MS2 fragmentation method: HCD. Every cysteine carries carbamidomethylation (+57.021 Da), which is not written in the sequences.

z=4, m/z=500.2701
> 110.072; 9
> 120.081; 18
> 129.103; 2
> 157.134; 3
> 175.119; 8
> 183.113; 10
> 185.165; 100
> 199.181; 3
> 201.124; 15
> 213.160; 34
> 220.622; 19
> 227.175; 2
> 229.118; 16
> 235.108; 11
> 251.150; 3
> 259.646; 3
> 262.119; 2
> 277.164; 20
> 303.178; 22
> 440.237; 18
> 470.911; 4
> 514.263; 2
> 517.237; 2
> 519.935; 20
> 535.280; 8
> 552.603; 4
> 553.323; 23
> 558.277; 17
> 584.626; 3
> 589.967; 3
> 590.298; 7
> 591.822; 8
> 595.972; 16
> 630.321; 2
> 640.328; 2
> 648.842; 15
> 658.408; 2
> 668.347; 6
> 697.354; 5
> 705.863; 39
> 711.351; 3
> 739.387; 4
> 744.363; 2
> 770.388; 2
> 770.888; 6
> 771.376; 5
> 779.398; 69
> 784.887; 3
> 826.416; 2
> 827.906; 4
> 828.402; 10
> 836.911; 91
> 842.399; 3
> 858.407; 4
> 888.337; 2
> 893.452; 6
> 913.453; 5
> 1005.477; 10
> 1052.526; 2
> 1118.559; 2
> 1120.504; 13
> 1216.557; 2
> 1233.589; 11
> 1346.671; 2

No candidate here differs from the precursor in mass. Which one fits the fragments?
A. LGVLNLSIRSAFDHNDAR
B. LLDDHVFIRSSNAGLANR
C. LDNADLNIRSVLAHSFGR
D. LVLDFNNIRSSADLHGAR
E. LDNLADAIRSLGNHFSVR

D, i.e. LVLDFNNIRSSADLHGAR. In terms of matched b and y ions, the counts are 1 for A, 2 for B, 2 for C, 22 for D and 5 for E.

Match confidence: firm
Annotated peaks: a2 185.165; y15++ 836.911; y14++ 779.398; y13++ 705.863; b2 213.160; y5 553.323; y3 303.178; y5++ 277.164; y14+++ 519.935; y4++ 220.622; y4 440.237; immonium F 120.081; y15+++ 558.277; internal-LD 229.118; y16+++ 595.972; y12++ 648.842; internal-LD-CO 201.124; y15-NH3++ 828.402; immonium H 110.072; y11++ 591.822; y10++ 535.280; y1 175.119; y6 668.347; y14-NH3++ 770.888; y16++ 893.452; y13-NH3++ 697.354; y9 913.453; y15-H2O++ 827.906; y7 739.387; y13+++ 470.911; internal-LH 251.150; internal-FN 262.119; y12-NH3++ 640.328; y14-H2O++ 770.388; y8 826.416; y10-NH3 1052.526